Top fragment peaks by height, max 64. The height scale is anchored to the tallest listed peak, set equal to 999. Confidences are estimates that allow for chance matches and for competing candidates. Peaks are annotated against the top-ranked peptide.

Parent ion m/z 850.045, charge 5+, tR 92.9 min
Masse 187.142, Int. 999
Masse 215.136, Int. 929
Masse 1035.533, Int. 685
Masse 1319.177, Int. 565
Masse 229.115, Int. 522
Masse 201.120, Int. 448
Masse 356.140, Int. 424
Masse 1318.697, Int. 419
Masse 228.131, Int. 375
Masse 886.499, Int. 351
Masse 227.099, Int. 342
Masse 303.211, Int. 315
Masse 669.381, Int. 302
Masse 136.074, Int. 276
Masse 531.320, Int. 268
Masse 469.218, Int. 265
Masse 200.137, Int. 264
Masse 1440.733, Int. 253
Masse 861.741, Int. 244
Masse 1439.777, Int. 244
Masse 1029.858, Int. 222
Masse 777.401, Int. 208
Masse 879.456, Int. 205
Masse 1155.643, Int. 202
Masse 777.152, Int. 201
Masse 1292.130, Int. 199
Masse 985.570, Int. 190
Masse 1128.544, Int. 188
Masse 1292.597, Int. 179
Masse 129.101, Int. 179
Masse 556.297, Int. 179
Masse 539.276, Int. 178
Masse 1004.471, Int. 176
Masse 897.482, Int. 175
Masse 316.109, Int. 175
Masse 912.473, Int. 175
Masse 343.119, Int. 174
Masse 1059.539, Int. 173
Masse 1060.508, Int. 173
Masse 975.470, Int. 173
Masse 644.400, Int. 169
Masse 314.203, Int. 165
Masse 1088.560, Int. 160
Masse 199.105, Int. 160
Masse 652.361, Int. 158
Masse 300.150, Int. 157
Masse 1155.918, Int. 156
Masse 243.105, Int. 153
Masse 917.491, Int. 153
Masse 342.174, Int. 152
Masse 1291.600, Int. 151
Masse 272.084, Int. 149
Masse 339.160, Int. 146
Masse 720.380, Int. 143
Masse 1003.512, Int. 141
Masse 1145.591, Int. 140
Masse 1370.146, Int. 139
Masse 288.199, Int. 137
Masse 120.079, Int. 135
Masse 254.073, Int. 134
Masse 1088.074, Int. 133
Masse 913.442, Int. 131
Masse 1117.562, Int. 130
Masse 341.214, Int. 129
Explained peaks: 120.079: imm. F, 129.101: y1-H2O, 136.074: imm. Y, 187.142: a2, 215.136: b2, 300.150: int EGL, 303.211: y2, 314.203: b3, 341.214: int LVQ, 342.174: int VQN, 356.140: int PEE, 531.320: y4, 539.276: b5-NH3, 556.297: b5, 644.400: y5, 652.361: b6-NH3, 669.381: b6, 879.456: y22 3+, 886.499: y7, 897.482: b8, 912.473: y15 2+, 985.570: y8, 1035.533: y26 3+, 1088.074: y18 2+, 1318.697: y22 2+
ID: TLVQNLLDSSAPEELPNHLTLHTFQYEGLVNQIIDRK, fairly confident
Modifications: none
Elemental formula: C189H301N51O60
Calculated mass: 4245.2070 Da
Explained intensity: 47%
Backbone bonds with an ion: 14 of 36
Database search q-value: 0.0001
Protein: Small ribosomal subunit protein uS4c (rps4, P56799)
Location: 146-182
Protein's organism: Arabidopsis thaliana
Residues whose order the peaks leave open: T1-L2, Q4-N5, L7-D8, S9-A11, P12-L15, P16-L19, T20-H22, T23-L29, N31-Q32, I34-D35, R36-K37

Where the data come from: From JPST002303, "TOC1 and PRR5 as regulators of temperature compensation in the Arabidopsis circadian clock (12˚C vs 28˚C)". Biological source: Arabidopsis thaliana. enzyme=trypsin. Acquisition details: instrument Orbitrap Exploris 480, fragmentation HCD.